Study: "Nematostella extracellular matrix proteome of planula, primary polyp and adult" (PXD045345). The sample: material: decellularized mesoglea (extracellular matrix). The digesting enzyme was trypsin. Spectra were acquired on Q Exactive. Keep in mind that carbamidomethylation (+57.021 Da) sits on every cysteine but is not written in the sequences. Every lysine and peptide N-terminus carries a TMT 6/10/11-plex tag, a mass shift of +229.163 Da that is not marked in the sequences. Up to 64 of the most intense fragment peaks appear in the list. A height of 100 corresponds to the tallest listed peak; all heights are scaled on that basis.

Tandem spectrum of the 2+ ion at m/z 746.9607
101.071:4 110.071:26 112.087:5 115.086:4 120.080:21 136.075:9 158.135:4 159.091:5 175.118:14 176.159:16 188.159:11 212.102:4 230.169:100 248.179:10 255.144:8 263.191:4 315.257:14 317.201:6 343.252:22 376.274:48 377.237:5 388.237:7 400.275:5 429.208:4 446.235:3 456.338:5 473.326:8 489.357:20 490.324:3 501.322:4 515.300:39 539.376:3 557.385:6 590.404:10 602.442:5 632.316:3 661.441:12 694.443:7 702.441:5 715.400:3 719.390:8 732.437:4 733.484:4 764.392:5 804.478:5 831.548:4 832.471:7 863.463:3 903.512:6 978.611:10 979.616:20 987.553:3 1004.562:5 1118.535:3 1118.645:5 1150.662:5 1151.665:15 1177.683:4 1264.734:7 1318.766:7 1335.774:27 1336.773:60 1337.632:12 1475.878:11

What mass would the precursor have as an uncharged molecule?
Neutral mass = 2 × (m/z − 1.00728) = 1491.907 Da.

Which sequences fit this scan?
#1 IGDFGLATIK - 99%

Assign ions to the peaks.
120.080  imm. F
230.169  intact tag
315.257  a1
343.252  b1
376.274  y1
400.275  b2
489.357  y2
515.300  b3
590.404  y3
661.441  y4
719.390  b5
804.478  a6
831.548  y6
832.471  b6
903.512  b7
978.611  y7
1004.562  b8
1150.662  y9

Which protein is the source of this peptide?
non-specific serine/threonine protein kinase (NEMVEDRAFT_v1g60102, A7RN75), residues 570 to 579.